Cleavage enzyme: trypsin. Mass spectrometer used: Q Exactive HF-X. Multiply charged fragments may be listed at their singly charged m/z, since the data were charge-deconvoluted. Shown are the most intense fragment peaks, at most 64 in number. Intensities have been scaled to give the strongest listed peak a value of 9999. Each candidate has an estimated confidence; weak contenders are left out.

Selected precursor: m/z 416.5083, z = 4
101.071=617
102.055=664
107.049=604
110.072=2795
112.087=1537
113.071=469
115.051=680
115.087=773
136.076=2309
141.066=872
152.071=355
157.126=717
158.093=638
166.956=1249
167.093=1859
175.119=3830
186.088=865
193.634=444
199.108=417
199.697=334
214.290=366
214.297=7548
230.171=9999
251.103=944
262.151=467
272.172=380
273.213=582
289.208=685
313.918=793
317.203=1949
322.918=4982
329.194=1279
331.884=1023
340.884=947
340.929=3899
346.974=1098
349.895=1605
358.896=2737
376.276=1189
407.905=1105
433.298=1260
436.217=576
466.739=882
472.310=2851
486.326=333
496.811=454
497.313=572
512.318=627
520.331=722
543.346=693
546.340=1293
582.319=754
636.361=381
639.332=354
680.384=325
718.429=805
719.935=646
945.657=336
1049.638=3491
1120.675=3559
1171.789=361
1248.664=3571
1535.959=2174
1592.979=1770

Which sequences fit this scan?
* AGGK[TMT6plex]AGK[TMT6plex]DSGK[TMT6plex] - confident, 99%

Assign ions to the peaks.
- 101.071: a(2)
- 158.093: a(3)
- 186.088: b(3)
- 230.171: cleaved tag
- 376.276: y(1)
- 433.298: y(2)
- 496.811: y(5)^2+
- 512.318: y(9)^3+
- 520.331: y(3)
- 543.346: b(4)
- 1049.638: y(6)
- 1120.675: y(7)